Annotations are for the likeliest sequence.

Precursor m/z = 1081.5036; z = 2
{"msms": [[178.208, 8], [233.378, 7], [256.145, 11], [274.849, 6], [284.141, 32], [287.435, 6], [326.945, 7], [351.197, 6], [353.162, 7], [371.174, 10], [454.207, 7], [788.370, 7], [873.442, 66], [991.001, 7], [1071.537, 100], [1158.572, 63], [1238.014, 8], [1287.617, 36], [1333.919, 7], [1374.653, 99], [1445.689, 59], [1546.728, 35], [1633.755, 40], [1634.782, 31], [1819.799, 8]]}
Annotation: {"873.442": "y8", "1071.537": "y10", "1158.572": "y11", "1287.617": "y12", "1374.653": "y13", "1445.689": "y14", "1546.728": "y15", "1633.755": "y16", "788.370": "b8", "256.145": "int(PW-28)", "284.141": "int(PW)", "353.162": "int(SPW-18)", "371.174": "int(SPW)"}
Peptide: TGSPWSTASESPTPTNSVAER
Probability: 90%
Modified residues: none | Error: +0.1 ppm | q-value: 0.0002 | Protein: RalBP1-associated Eps domain-containing protein 1 (LOC113508968, A0A7E5X5G3) | Measured neutral mass: 2160.993 Da | Residues whose order the peaks leave open: T1-W5, P12-T13, P14-R21

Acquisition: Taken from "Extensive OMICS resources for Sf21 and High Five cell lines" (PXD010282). Species in the dataset: Spodoptera frugiperda and Trichoplusia ni. Sample details: strain: High Five; material: cells; extract: tryptic peptides, high pH reversed-phase prefractionated; method: MaxQuant Andromeda peak list, HCD FTMS. Digestion was done with trypsin. Fragment peaks have been charge-reduced to 1+ wherever their charge could be determined.